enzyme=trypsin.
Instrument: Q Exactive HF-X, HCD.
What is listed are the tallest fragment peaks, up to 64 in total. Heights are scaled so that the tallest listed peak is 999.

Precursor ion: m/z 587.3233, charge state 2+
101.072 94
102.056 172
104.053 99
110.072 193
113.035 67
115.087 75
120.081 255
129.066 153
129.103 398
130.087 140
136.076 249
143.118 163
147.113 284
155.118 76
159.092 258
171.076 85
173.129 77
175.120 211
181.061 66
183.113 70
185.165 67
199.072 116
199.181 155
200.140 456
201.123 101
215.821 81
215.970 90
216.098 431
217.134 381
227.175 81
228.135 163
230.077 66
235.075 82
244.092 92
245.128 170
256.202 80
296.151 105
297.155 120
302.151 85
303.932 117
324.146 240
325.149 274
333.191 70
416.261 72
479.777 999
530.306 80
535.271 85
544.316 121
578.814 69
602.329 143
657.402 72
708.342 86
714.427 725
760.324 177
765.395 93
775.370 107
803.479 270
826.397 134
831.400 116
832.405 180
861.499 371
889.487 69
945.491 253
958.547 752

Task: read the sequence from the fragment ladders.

The precursor at m/z 587.3233, charge 2+, has a neutral mass of 1172.632 Da.

From a start of water plus a proton (19.018), the y ions read from the C-terminal end:
y1 175.120: +156.102 = R
y3 416.261: +241.141 = a gap that fits L/I + Q (order open)
y4 544.316: +128.055 = Q
y5 657.402: +113.086 = L/I
y6 714.427: +57.025 = G
y7 861.499: +147.072 = F
y8 958.547: +97.048 = P
Remainder from the last y ion to MH+: 215.09 = a gap that fits N + T, or Q + S (order open)

These steps get as far as [gap 215.09]PFGLQ[gap 241.141]R, leaving the gaps open. L is written for L/I.

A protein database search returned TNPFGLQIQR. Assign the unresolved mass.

215.09: TN, 215.091 by calculation
241.141: IQ, 241.143 by calculation
Total: 1172.630 Da calculated, 1172.632 Da from the precursor.

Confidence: very strong, 99%
Annotation:
- immonium Q, 101.07
- immonium F, 120.08
- y1, 175.12
- b2-NH3, 199.07
- b2, 216.10
- PFG internal, 302.15
- y3, 416.26
- y8++, 479.78
- y4, 544.32
- prec-NH3++, 578.81
- y5, 657.40
- y6, 714.43
- y7, 861.50
- y8, 958.55